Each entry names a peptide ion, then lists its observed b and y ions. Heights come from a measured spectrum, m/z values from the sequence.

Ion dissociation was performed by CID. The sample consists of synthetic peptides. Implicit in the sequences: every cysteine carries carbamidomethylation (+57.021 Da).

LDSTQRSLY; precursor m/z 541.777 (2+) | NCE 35
182.081	46	y1
229.118	19	b2
295.165	11	y2
316.150	6	b3
333.682	3	y5^2+
351.182	3	b6^2+
382.197	5	y3
384.206	4	y6^2+
394.698	15	b7^2+
417.198	5	b4
427.722	11	y7^2+
451.241	100	b8^2+
485.235	6	y8^2+
666.357	20	y5
701.358	15	b6
767.405	12	y6
788.390	22	b7
854.437	41	y7
901.474	91	b8
969.464	4	y8

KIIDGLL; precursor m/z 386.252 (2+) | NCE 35
132.102	22	y1
242.186	2	b2
245.186	1	y2
302.207	2	y3
320.705	3	b6^2+
355.270	14	b3
417.234	12	y4
470.297	4	b4
527.319	3	b5
530.318	3	y5
640.403	100	b6

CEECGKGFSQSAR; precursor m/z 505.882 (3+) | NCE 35
175.119	2	y1
231.127	2	y4^2+
246.156	3	y2
274.643	4	y5^2+
290.081	17	b2
333.188	12	y3
348.177	3	y6^2+
376.688	3	y7^2+
382.639	3	b6^2+
411.149	3	b7^2+
419.123	12	b3
440.735	5	y8^2+
461.247	18	y4
469.246	23	y9^2+
484.684	26	b8^2+
528.200	2	b9^2+
548.279	24	y5
549.261	33	y10^2+
579.154	6	b4
592.229	6	b10^2+
613.783	100	y11^2+
636.175	10	b5
671.264	3	b12^2+
678.304	16	y12^2+
695.347	6	y6
752.369	13	y7
764.270	4	b6
821.292	2	b7
968.360	3	b8

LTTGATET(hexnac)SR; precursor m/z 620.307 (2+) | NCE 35
175.119	2	y1
215.139	27	b2
262.151	4	y2
373.208	9	b4
398.688	3	y5^2+
444.245	40	b5
462.717	11	y7^2+
513.241	100	y8^2+
545.293	24	b6
563.765	11	y9^2+
566.278	44	y3
674.336	23	b7
695.321	38	y4
796.368	79	y5
867.405	22	y6
924.427	34	y7
1025.475	56	y8
1065.495	3	b9
1126.522	1	y9

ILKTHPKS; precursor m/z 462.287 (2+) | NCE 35
227.175	16	b2
234.145	2	y2
297.192	4	b5^2+
331.198	54	y3
349.203	26	y6^2+
355.270	2	b3
405.745	16	y7^2+
409.766	100	b7^2+
456.318	14	b4
468.257	1	y4
569.304	32	y5
593.377	62	b5
690.430	1	b6
697.399	52	y6
810.483	7	y7